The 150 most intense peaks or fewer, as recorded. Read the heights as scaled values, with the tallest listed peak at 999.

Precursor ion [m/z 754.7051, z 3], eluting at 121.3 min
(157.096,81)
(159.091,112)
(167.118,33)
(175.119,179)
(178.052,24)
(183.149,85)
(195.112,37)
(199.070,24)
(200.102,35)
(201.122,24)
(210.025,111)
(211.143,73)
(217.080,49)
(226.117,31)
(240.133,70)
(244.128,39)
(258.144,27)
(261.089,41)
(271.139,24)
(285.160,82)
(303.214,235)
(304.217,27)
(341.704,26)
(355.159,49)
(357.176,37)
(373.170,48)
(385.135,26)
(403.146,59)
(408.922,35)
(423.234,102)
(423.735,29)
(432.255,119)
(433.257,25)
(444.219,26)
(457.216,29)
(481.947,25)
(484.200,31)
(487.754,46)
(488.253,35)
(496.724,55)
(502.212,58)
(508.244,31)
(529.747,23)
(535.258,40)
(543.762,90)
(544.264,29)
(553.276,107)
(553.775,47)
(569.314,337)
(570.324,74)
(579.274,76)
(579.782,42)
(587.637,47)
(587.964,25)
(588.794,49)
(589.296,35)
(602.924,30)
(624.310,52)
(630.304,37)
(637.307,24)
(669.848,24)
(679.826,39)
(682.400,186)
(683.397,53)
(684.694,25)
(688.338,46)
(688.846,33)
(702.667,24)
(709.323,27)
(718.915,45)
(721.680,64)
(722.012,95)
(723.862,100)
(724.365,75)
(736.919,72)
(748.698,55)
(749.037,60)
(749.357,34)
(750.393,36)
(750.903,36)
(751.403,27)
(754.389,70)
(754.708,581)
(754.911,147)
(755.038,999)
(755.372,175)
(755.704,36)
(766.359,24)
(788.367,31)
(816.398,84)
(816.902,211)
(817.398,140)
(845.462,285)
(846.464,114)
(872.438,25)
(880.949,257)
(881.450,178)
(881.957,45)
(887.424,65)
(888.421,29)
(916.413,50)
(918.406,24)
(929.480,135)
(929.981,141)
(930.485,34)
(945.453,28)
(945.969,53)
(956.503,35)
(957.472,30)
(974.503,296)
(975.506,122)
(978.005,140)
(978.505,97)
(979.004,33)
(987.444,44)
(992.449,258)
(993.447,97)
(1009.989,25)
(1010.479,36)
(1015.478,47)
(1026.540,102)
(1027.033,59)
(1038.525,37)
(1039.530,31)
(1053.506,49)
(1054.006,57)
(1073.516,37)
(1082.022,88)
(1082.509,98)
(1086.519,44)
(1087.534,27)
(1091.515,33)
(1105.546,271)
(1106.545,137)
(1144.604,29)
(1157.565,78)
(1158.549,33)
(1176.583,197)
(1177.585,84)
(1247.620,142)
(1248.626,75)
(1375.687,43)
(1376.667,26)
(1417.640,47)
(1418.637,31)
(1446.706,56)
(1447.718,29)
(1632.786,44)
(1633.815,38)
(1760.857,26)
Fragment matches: 157.096: b2; 159.091: imm W; 175.119: y1; 199.070: SE-H2O internal; 200.102: AQ internal; 217.080: SE internal; 226.117: b3-H2O; 240.133: EK-H2O internal; 244.128: b3; 258.144: EK internal; 261.089: ME internal; 271.139: AQA internal; 285.160: y4 2+; 303.214: y2; 304.217: y2 isotope; 341.704: y5 2+; 355.159: b4-H2O; 373.170: b4; 403.146: GSEE internal; 423.234: y6 2+; 423.735: y6 2+ isotope; 432.255: y3; 433.257: y3 isotope; 444.219: b8 2+; 457.216: WAQA internal; 484.200: b5-H2O; 487.754: y7 2+; 488.253: y7 2+ isotope; 502.212: b5; 508.244: b9 2+; 535.258: b10-NH3 2+; 543.762: b10 2+; 544.264: b10 2+ isotope; 553.276: y8 2+; 553.775: y8 2+ isotope; 569.314: y4; 579.274: b11 2+; 588.794: y9 2+; 589.296: y9 2+ isotope; 624.310: y10 2+; 630.304: b6; 679.826: y11-NH3 2+; 682.400: y5; 688.338: y11 2+; 688.846: y11 2+ isotope; 702.667: y17 3+; 709.323: b13 2+; 721.680: y18 3+; 722.012: y18 3+ isotope; 723.862: y12 2+; 724.365: y12 2+ isotope; 748.698: p-H2O 3+; 749.037: p-H2O 3+ isotope; 754.708: p 3+; 755.038: p 3+ isotope; 755.372: p 3+ 2nd isotope; 755.704: p 3+ 3rd isotope; 816.398: b7; 816.902: y13 2+; 817.398: y13 2+ isotope; 845.462: y6; 846.464: y6 isotope; 872.438: y14-NH3 2+; 880.949: y14 2+; 881.450: y14 2+ isotope; 881.957: y14 2+ 2nd isotope; 887.424: b8; 888.421: b8 isotope; 945.453: y15 2+; 956.503: y7-H2O; 957.472: y7-NH3; 974.503: y7; 975.506: y7 isotope; 1009.989: y16 2+; 1015.478: b9; 1053.506: y17 2+; 1054.006: y17 2+ isotope; 1073.516: y18-NH3 2+; 1082.022: y18 2+; 1086.519: b10; 1105.546: y8; 1106.545: y8 isotope; 1157.565: b11; 1176.583: y9; 1177.585: y9 isotope; 1247.620: y10; 1248.626: y10 isotope; 1375.687: y11; 1417.640: b13; 1418.637: b13 isotope; 1446.706: y12; 1447.718: y12 isotope; 1632.786: y13
Ranked matches:
#1 VGSEEKWAQAAMEYLHEKR (prob. 99%)
Modified residues: none
Chemical formula: C99H152N28O31S
Error: +1.6 ppm
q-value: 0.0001
Precursor neutral mass: 2261.093 Da
Order not shown by the fragments: none
Probably mixed in: IPPPPPPVFTKVPEEAYMPR, charge 3, m/z 754.74; its peaks: 211.143: b2; 637.307: y5; 766.359: y6; 992.449: y8; 1091.515: y9

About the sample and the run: Species in the dataset: Leishmania tarentolae and Trypanosoma cruzi cruzi. Proteolysis: trypsin. Run on Q Exactive.